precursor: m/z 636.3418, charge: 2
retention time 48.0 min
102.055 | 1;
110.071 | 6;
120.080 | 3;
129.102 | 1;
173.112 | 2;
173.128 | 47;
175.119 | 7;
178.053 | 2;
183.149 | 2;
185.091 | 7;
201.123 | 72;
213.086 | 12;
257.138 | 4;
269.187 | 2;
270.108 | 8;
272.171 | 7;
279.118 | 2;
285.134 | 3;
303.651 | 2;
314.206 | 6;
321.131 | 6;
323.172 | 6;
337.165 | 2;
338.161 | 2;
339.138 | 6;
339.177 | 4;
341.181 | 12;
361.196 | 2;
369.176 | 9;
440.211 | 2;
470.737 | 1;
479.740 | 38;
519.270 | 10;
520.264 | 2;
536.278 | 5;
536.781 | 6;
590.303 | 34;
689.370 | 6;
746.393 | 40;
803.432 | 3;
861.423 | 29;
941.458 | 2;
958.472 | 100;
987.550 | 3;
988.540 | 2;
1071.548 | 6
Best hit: SLLPDGVASAWR
Reliability: confident
Other possibilities: n/a
Molecular formula: C57H90N16O17 | Theoretical neutral mass: 1270.6670 Da | Intensity explained: 84% | Bonds covered: 9 of 11 | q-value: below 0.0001 | From protein: Trk system potassium uptake protein TrkA (RAM_13275, A0A9R0U835) | Residues: 129-140 | Residues the ladder does not order: S1-L2, S9-A10
Annotation: {"173.13": "a2", "175.12": "y1", "185.09": "int PD-CO", "201.12": "b2", "213.09": "int PD", "270.11": "int PDG", "314.21": "b3", "361.20": "y2", "369.18": "int PDGV", "440.21": "int PDGVA", "470.74": "y9-H2O²⁺", "479.74": "y9²⁺", "519.27": "y4", "536.28": "y10²⁺", "536.78": "y10²⁺ iso1", "590.30": "y5", "689.37": "y6", "746.39": "y7", "861.42": "y8", "958.47": "y9", "1071.55": "y10"}

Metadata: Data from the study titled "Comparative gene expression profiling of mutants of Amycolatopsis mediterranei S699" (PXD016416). The sample comes from Amycolatopsis mediterranei S699. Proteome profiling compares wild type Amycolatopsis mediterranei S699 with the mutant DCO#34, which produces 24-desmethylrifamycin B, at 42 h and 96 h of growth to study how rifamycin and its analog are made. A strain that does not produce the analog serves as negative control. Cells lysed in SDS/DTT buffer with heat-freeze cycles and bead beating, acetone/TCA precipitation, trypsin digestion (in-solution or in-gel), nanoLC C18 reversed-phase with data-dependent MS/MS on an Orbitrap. Recorded for this sample: material: cells. Protein digestion was performed with trypsin. Instrument used: Q Exactive.